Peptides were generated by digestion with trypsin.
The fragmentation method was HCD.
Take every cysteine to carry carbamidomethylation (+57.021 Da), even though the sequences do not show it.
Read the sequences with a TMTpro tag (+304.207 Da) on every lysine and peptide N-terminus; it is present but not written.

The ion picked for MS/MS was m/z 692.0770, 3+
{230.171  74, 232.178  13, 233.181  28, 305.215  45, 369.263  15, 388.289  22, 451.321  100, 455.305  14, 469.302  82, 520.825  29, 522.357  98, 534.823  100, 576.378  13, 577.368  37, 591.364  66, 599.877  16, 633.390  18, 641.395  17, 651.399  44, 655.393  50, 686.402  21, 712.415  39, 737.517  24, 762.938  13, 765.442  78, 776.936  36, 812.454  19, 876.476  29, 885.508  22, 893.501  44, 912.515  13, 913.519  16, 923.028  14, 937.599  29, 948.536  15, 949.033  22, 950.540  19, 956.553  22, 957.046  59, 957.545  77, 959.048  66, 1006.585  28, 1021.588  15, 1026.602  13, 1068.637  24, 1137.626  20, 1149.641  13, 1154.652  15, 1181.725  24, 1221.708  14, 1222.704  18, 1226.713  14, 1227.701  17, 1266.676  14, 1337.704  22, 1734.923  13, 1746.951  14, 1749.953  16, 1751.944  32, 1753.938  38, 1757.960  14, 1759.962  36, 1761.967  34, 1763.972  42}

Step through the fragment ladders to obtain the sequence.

Precursor: m/z 692.0770; charge: 3+; neutral mass: 2073.209 Da.

The y ions, taken from the C-terminus, build up from water plus a proton (19.018):
y1 451.321: +432.303 = K(+304.21)
y2 522.357: +71.036 = A
y3 651.399: +129.042 = E
y4 765.442: +114.043 = N
y5 893.501: +128.059 = Q
y6 1006.585: +113.084 = L/I
y7 1137.626: +131.041 = M
y8 1266.676: +129.050 = E
y9 1337.704: +71.028 = A
MH+ minus the last y ion: 736.51 = K(+304.21) with the terminal +304.21

With a proton (1.007) as the starting point, the b ladder from the N-terminus reads:
b1 737.517: +736.510 = K(+304.21) with the terminal +304.21
b3 937.599: +200.082 = possibly A + E
b4 1068.637: +131.038 = M
b5 1181.725: +113.088 = L/I

KAEMLQNEAK is the matched peptide, and its calculated mass is 2073.207 Da. The ladders do not distinguish L from I.

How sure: 0.99
Ions assigned: 305.215 [cleaved tag], 369.263 [b1²⁺], 451.321 [y1], 469.302 [b3²⁺], 522.357 [y2], 534.823 [b4²⁺], 591.364 [b5²⁺], 633.390 [y3-H2O], 651.399 [y3], 655.393 [b6²⁺], 686.402 [precursor-NH3³⁺], 712.415 [b7²⁺], 737.517 [b1], 765.442 [y4], 776.936 [b8²⁺], 812.454 [b9²⁺], 876.476 [y5-NH3], 893.501 [y5], 937.599 [b3], 1006.585 [y6], 1068.637 [b4], 1137.626 [y7], 1181.725 [b5], 1266.676 [y8], 1337.704 [y9]